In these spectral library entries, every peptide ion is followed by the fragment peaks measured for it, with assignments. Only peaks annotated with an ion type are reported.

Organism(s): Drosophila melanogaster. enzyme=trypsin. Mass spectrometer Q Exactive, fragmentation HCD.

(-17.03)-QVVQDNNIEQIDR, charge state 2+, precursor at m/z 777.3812
m/z 101.07 (348)[immonium Q] m/z 112.09 (50)[immonium R-NH3] m/z 158.09 (144)[y_1-NH3] m/z 175.12 (1000)[y_1]
m/z 183.11 (103)[a_2] m/z 211.11 (86)[b_2] m/z 273.12 (61)[y_2-NH3] m/z 282.18 (79)[a_3]
m/z 290.15 (399)[y_2] m/z 310.17 (241)[b_3] m/z 327.20 (82)[internal VVQ] m/z 343.16 (113)[internal VQD]
m/z 344.12 (76)[internal DNN] m/z 403.23 (251)[y_3] m/z 514.26 (145)[y_4-NH3] m/z 531.29 (447)[y_4]
m/z 642.32 (183)[y_5-H2O] m/z 660.33 (682)[y_5] m/z 773.41 (196)[y_6] m/z 887.46 (236)[y_7]
m/z 984.47 (72)[y_8-NH3] m/z 1001.50 (321)[y_8] m/z 1099.49 (138)[y_9-NH3] m/z 1116.53 (345)[y_9]
m/z 1227.55 (146)[y_10-NH3] m/z 1244.58 (130)[y_10]
ID confidence: 0.99

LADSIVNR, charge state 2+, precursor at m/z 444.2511
m/z 112.09 (117)[immonium R-NH3] m/z 157.13 (1000)[a_2] m/z 158.09 (233)[y_1-NH3] m/z 175.12 (935)[y_1]
m/z 185.13 (497)[b_2] m/z 272.14 (342)[y_2-NH3] m/z 274.10 (109)[internal ADS] m/z 289.16 (161)[y_2]
m/z 298.14 (212)[internal DSI-H2O] m/z 300.16 (108)[b_3] m/z 316.15 (158)[internal DSI] m/z 369.18 (133)[b_4-H2O]
m/z 371.20 (151)[y_3-NH3] m/z 387.18 (76)[b_4] m/z 388.23 (407)[y_3] m/z 501.31 (180)[y_4]
m/z 588.35 (985)[y_5] m/z 685.37 (106)[y_6-H2O] m/z 686.35 (79)[y_6-NH3] m/z 703.37 (749)[y_6]
m/z 774.41 (474)[y_7]
ID confidence: 0.99

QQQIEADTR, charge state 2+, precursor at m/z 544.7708
m/z 101.07 (171)[a_1] m/z 102.06 (56)[immonium E] m/z 112.09 (45)[immonium R-NH3] m/z 158.09 (143)[y_1-NH3]
m/z 175.12 (557)[y_1] m/z 239.11 (177)[b_2-H2O] m/z 240.10 (248)[b_2-NH3] m/z 257.12 (57)[b_2]
m/z 259.14 (244)[y_2-NH3] m/z 276.17 (1000)[y_2] m/z 367.17 (69)[b_3-H2O] m/z 368.16 (102)[b_3-NH3]
m/z 462.23 (97)[y_4] m/z 480.26 (35)[b_4-H2O] m/z 573.27 (53)[y_5-H2O] m/z 591.27 (176)[y_5]
m/z 704.36 (117)[y_6] m/z 814.41 (52)[y_7-H2O] m/z 815.40 (46)[y_7-NH3] m/z 832.42 (99)[y_7]
ID confidence: 0.99

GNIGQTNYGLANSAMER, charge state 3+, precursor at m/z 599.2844
m/z 101.07 (162)[immonium Q] m/z 102.06 (143)[immonium E] m/z 104.05 (117)[immonium M] m/z 112.09 (76)[immonium R-NH3]
m/z 136.08 (1000)[immonium Y] m/z 141.07 (99)[internal SA-H2O] m/z 143.12 (154)[internal IG-CO] m/z 144.08 (107)[a_2]
m/z 155.05 (270)[b_2-NH3] m/z 157.13 (100)[internal LA-CO] m/z 158.09 (149)[y_1-NH3] m/z 159.08 (111)[internal SA]
m/z 171.11 (167)[internal IG] m/z 172.07 (878)[b_2] m/z 175.12 (838)[y_1] m/z 185.13 (81)[internal LA]
m/z 186.09 (346)[internal GQ] m/z 200.14 (73)[internal NI-CO] m/z 202.08 (132)[internal NS] m/z 216.10 (165)[internal TN]
m/z 228.13 (77)[internal NI] m/z 233.09 (79)[internal ME-CO] m/z 242.15 (103)[internal GLA] m/z 250.12 (81)[internal NY-CO]
m/z 255.11 (158)[internal ANS-H2O] m/z 261.09 (127)[internal ME] m/z 268.13 (71)[b_3-NH3] m/z 273.12 (199)[internal ANS]
m/z 278.11 (93)[internal NY] m/z 285.15 (109)[b_3] m/z 287.13 (214)[y_2-NH3] m/z 299.17 (88)[internal IGQ]
m/z 304.16 (149)[y_2] m/z 325.15 (125)[b_4-NH3] m/z 326.15 (102)[internal QTN-H2O] m/z 344.16 (72)[internal QTN]
m/z 418.17 (214)[y_3-NH3] m/z 419.16 (90)[internal SAME] m/z 435.20 (411)[y_3] m/z 506.24 (410)[y_4]
m/z 593.27 (581)[y_5] m/z 690.29 (269)[y_6-NH3] m/z 707.32 (985)[y_6] m/z 760.34 (96)[y_7-H2O]
m/z 761.33 (271)[y_7-NH3] m/z 778.35 (829)[y_7] m/z 874.41 (71)[y_8-NH3] m/z 891.43 (148)[y_8]
m/z 931.43 (95)[y_9-NH3] m/z 948.46 (398)[y_9] m/z 1111.52 (92)[y_10]
ID confidence: 0.99

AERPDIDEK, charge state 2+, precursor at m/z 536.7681
m/z 101.11 (47)[immonium K] m/z 102.06 (212)[immonium E] m/z 112.09 (72)[immonium R-NH3] m/z 129.10 (875)[y_1-H2O]
m/z 130.09 (609)[y_1-NH3] m/z 147.11 (555)[y_1] m/z 173.09 (153)[a_2] m/z 185.09 (32)[internal PD-CO]
m/z 201.09 (113)[b_2] m/z 201.12 (70)[internal DI-CO] m/z 213.09 (82)[internal PD] m/z 229.12 (65)[internal DI]
m/z 245.08 (34)[internal DE] m/z 258.14 (778)[y_2-H2O] m/z 276.16 (241)[y_2] m/z 329.19 (85)[a_3]
m/z 340.16 (73)[b_3-NH3] m/z 357.19 (373)[b_3] m/z 369.19 (57)[internal RPD] m/z 391.19 (79)[y_3]
m/z 441.20 (172)[internal PDID] m/z 504.26 (37)[y_4] m/z 569.27 (891)[b_5] m/z 682.35 (136)[b_6]
m/z 716.35 (36)[y_6] m/z 797.38 (1000)[b_7] m/z 898.42 (90)[a_8] m/z 926.42 (61)[b_8]
ID confidence: 0.99

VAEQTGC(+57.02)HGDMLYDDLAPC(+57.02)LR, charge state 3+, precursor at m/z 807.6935
m/z 101.07 (146)[immonium Q] m/z 102.06 (160)[immonium E] m/z 104.05 (119)[immonium M] m/z 110.07 (467)[immonium H]
m/z 136.08 (1000)[immonium Y] m/z 143.12 (613)[a_2] m/z 171.11 (596)[b_2] m/z 173.09 (113)[internal AE-CO]
m/z 175.12 (465)[y_1] m/z 201.09 (157)[internal AE] m/z 258.09 (330)[internal PC(+57.02)] m/z 394.12 (168)[internal YDD]
m/z 448.23 (132)[y_3] m/z 528.26 (312)[y_4-NH3] m/z 545.28 (927)[y_4] m/z 616.33 (490)[y_5]
m/z 729.41 (516)[y_6] m/z 844.43 (339)[y_7] m/z 959.47 (291)[y_8] m/z 1122.52 (287)[y_9]
m/z 1186.45 (157)[b_11]
ID confidence: 0.99